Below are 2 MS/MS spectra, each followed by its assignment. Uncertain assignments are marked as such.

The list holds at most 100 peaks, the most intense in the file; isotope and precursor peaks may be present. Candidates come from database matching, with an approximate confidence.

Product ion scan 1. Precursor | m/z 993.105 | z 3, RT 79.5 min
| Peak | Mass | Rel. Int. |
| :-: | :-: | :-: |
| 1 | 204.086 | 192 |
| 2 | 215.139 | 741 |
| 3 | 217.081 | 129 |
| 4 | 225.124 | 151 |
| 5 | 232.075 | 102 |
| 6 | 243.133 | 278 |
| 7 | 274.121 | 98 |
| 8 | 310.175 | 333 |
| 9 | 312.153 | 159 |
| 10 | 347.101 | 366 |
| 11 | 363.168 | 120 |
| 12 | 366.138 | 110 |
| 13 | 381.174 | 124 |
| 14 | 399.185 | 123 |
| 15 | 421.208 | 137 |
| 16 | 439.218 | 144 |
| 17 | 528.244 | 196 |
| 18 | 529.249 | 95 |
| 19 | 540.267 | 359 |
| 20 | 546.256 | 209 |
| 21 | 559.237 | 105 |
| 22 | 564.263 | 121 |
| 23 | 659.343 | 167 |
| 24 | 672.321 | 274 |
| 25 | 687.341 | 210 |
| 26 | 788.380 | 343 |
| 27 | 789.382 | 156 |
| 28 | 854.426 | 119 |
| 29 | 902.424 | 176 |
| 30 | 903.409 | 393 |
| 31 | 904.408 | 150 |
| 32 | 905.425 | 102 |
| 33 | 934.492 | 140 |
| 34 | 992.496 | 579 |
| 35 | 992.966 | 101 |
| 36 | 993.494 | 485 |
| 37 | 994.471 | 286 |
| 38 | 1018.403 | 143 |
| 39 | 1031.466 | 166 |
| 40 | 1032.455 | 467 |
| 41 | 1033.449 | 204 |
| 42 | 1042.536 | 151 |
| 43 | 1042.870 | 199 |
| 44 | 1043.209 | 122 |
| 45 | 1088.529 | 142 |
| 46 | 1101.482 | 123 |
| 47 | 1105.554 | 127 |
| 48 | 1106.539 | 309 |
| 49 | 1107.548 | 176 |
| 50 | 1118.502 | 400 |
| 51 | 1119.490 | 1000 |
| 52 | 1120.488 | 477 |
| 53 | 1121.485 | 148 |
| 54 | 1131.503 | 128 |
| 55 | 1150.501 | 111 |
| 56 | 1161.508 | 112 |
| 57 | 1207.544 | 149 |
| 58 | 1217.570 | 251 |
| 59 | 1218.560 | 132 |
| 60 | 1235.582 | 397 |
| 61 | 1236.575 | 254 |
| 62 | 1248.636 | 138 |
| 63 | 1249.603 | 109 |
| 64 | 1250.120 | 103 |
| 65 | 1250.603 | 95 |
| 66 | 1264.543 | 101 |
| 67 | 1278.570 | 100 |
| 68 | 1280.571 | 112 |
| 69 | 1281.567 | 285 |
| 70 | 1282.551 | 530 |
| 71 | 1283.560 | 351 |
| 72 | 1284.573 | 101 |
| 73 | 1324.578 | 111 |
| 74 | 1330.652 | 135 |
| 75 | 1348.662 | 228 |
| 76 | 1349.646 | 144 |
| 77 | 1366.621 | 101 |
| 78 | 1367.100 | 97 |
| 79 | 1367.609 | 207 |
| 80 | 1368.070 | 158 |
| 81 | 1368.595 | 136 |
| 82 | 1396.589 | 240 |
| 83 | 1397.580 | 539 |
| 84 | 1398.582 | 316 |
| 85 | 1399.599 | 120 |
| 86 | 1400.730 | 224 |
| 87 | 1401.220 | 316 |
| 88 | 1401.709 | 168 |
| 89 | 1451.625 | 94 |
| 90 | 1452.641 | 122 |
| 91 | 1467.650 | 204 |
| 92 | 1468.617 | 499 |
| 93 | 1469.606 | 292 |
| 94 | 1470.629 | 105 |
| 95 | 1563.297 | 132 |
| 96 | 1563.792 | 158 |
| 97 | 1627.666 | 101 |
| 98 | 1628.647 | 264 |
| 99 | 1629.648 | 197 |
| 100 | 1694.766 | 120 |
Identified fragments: none
Proposed peptide: no reliable match

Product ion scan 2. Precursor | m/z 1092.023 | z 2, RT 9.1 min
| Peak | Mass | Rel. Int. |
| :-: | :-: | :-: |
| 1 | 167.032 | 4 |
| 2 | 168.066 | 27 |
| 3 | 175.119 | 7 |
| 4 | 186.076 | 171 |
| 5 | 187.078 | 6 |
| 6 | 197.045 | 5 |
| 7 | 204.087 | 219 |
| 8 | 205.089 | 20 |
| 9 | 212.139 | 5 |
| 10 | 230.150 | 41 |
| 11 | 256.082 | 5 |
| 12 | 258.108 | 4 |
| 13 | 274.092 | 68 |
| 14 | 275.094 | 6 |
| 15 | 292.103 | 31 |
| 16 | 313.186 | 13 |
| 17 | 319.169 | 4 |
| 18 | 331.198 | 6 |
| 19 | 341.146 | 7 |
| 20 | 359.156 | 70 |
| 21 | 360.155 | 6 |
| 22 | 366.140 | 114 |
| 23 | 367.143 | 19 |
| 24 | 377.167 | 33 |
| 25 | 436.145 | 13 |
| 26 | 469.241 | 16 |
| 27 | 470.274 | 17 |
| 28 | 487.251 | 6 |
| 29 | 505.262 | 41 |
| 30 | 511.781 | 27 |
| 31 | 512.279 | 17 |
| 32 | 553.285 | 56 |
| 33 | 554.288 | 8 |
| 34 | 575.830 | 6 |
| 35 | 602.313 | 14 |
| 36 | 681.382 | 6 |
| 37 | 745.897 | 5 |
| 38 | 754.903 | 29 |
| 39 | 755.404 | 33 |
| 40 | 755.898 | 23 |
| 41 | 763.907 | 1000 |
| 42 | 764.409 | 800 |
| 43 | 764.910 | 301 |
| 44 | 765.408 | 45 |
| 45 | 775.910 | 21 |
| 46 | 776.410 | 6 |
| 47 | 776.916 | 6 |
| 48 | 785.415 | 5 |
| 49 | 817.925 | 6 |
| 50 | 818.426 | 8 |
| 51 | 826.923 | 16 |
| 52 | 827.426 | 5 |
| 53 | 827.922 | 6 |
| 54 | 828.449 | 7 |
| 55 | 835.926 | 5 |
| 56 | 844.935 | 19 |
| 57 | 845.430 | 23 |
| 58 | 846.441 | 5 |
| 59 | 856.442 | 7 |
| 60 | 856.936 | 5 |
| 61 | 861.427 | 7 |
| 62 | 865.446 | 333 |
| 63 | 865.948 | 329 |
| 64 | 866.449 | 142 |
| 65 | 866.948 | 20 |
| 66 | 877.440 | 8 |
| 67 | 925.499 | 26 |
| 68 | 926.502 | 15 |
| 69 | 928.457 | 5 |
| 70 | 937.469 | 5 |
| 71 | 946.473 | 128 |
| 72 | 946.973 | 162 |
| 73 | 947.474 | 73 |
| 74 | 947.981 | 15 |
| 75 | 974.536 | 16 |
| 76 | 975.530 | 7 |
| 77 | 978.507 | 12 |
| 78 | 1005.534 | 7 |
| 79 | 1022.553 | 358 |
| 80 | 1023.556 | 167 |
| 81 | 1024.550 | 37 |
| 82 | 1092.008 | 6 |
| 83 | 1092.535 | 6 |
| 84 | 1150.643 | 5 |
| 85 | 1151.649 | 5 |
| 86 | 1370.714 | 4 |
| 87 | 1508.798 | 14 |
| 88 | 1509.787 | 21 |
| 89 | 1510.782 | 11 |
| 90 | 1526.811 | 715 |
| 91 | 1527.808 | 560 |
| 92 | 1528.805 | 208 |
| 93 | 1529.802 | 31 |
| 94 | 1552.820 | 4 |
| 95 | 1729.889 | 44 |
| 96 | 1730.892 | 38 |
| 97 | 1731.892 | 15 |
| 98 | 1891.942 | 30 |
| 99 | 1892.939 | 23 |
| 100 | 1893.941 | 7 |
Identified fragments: none
Proposed peptide: unidentified

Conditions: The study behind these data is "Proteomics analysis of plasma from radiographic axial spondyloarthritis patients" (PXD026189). Species: Homo sapiens. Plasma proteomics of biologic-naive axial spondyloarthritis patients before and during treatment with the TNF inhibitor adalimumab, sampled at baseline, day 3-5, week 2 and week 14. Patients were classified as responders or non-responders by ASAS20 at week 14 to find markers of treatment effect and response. Recorded for this sample: material: depleted plasma; treatment: adalimumab; clinical group: axial spondyloarthritis, non-responder. Enzyme: trypsin. The peptides were measured on Q Exactive HF.